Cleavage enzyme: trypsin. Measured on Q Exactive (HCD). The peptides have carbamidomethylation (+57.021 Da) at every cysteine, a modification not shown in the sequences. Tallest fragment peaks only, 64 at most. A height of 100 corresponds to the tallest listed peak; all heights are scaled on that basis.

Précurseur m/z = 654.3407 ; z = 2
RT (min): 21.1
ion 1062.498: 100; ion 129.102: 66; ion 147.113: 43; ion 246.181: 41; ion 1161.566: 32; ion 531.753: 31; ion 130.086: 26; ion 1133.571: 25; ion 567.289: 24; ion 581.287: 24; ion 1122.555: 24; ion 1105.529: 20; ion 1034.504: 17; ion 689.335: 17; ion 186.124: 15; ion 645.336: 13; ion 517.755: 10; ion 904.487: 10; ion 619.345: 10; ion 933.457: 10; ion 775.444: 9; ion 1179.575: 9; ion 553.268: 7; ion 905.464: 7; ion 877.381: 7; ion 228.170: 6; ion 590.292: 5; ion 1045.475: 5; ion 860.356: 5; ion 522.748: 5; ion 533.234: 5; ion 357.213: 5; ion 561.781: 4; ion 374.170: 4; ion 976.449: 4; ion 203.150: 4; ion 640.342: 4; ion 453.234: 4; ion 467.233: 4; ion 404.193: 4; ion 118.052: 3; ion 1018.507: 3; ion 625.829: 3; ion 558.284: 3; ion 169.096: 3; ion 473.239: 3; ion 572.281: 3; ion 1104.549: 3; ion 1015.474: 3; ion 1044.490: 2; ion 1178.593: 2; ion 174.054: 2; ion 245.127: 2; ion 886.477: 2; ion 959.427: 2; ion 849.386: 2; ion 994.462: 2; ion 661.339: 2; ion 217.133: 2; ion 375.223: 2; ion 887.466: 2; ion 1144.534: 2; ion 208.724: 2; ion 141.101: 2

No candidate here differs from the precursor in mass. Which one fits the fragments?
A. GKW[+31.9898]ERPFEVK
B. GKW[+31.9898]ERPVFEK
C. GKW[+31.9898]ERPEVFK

A
Count of matched b and y ions: 19 for A, 13 for B and 13 for C.

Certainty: probable, 90%
Annotated peaks: 147.11 y1; 246.18 y2; 375.22 y3; 619.35 y5; 775.44 y6; 904.49 y7; 1122.56 y8; 561.78 y8²⁺; 625.83 y9²⁺; 186.12 b2; 404.19 b3; 533.23 b4; 689.34 b5; 933.46 b7; 467.23 b7²⁺; 1062.50 b8; 531.75 b8²⁺; 1161.57 b9; 581.29 b9²⁺; 129.10 y1-H2O; 130.09 y1-NH3; 228.17 y2-H2O; 357.21 y3-H2O; 886.48 y7-H2O; 887.47 y7-NH3; 1104.55 y8-H2O; 1105.53 y8-NH3; 553.27 y8-NH3²⁺; 169.10 b2-NH3; 1044.49 b8-H2O; 1045.48 b8-NH3; 522.75 b8-H2O²⁺; 1144.53 b9-NH3; 572.28 b9-H2O²⁺; 661.34 a5; 905.46 a7; 1034.50 a8; 1133.57 a9; 645.34 parent-H2O²⁺; 217.13 internal-PF-CO; 245.13 internal-PF; 374.17 internal-PFE; 473.24 internal-PFEV